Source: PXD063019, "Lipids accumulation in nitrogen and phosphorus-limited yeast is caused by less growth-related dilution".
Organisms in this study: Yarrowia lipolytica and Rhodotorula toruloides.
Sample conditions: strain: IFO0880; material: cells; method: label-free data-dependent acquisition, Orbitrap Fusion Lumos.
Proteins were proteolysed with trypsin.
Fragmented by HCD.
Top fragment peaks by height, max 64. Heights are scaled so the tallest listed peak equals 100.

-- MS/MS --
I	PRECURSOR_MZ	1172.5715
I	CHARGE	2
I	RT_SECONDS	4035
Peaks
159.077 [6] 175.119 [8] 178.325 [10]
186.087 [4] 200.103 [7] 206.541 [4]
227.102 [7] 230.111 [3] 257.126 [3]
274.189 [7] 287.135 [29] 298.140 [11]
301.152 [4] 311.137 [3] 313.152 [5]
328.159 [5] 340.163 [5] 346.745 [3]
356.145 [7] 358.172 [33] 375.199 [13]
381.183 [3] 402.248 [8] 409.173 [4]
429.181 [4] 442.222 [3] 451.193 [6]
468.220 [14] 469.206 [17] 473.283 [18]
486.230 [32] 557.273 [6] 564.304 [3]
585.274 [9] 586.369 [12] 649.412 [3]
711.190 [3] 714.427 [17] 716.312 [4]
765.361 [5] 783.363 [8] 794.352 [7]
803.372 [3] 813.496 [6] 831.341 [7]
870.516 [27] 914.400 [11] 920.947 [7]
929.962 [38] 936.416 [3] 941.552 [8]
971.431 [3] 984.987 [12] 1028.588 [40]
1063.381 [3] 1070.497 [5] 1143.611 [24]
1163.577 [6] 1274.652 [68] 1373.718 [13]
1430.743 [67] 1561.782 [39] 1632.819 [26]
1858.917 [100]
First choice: TGQAQPEAMGVMDSAGVQIAQVR [0.99]
PTMs: none
Error: -1.1 ppm
Share of listed intensity explained: 86%
Cleavages seen: 20 of 22
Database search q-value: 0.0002
Protein: Proteophosphoglycan ppg4 (FGENESH: predicted gene_9.28, A0A0K3CNS6)
Position in protein: 794-816
Organism: Rhodotorula toruloides
Residues the ladder does not order: T1-G2, P6-E7
Ions assigned: 159.077 b(2) | 175.119 y(1) | 186.087 internal GQ | 200.103 internal QA | 227.102 internal PE | 257.126 internal GQA | 274.189 y(2) | 287.135 b(3) | 298.140 internal PEA | 328.159 internal QAQ | 340.163 b(4)-H2O | 358.172 b(4) | 402.248 y(3) | 429.181 internal PEAM | 468.220 b(5)-H2O | 469.206 b(5)-NH3 | 473.283 y(4) | 486.230 b(5) | 585.274 internal PEAMGV | 586.369 y(5) | 714.427 y(6) | 783.363 b(8) | 813.496 y(7) | 870.516 y(8) | 914.400 b(9) | 929.962 y(18)²⁺ | 941.552 y(9) | 971.431 b(10) | 984.987 y(19)-H2O²⁺ | 1028.588 y(10) | 1070.497 b(11) | 1143.611 y(11) | 1163.577 prec-H2O²⁺ | 1274.652 y(12) | 1373.718 y(13) | 1430.743 y(14) | 1561.782 y(15) | 1632.819 y(16) | 1858.917 y(18)